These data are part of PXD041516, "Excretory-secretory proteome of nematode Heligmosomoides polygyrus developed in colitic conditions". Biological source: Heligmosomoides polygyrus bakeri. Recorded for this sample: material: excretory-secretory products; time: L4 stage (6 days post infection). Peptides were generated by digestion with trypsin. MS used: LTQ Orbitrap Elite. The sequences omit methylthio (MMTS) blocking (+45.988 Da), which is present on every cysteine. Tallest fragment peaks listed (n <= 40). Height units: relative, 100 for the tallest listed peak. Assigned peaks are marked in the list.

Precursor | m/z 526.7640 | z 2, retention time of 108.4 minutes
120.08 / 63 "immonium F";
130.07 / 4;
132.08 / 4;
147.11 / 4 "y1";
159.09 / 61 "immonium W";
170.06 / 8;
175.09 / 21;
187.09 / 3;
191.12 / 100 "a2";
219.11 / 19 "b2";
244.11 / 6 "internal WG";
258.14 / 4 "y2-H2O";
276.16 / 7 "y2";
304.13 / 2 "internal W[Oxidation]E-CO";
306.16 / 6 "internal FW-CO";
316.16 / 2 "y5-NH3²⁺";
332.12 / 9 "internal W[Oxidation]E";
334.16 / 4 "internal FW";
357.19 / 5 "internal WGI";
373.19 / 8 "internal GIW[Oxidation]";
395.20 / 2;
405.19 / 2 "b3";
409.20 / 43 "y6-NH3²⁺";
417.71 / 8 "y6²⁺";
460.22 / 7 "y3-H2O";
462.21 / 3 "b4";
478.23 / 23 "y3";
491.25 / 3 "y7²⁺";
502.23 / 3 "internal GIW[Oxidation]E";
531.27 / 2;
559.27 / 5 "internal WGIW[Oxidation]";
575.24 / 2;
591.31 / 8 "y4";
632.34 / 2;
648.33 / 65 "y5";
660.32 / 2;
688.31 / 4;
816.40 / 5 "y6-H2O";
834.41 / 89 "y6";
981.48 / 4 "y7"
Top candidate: AFWGIW[Oxidation]EK (confidence 90%)
Formula: C53H69N11O12; Theoretical neutral mass: 1051.5127 Da; Error: +0.7 ppm; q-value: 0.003; Protein match: Myoglobin-1 (myb-1, G3C8V8); Position in protein: 129-136; Taxon: Heligmosomoides polygyrus